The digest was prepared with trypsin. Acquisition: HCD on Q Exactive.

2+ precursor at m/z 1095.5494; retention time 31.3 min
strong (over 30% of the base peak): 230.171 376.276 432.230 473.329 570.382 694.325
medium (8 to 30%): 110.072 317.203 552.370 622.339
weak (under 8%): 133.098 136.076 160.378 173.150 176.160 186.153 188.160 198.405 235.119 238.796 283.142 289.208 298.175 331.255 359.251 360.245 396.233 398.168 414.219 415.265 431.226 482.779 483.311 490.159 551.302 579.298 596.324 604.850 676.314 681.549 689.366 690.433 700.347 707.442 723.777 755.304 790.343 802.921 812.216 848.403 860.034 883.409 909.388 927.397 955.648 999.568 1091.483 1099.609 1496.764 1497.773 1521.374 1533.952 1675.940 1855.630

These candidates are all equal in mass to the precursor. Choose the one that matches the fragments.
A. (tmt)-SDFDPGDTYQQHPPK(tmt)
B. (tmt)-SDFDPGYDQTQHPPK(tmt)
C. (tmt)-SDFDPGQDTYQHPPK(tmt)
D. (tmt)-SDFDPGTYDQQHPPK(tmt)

C

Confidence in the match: near certain, 99%
Assigned peaks: immonium H (110.072); immonium Y (136.076); tag ion (230.171); int(HP) (235.119); int(PGQ) (283.142); a1 (289.208); b1 (317.203); y1-NH3 (359.251); y1 (376.276); int(DPGQ) (398.168); b2-H2O (414.219); b2 (432.230); y2 (473.329); a3 (551.302); y3-H2O (552.370); y3 (570.382); b3 (579.298); b4-H2O (676.314); b4 (694.325); y4 (707.442); b6 (848.403); b8 (1091.483); y7 (1099.609); y11 (1496.764)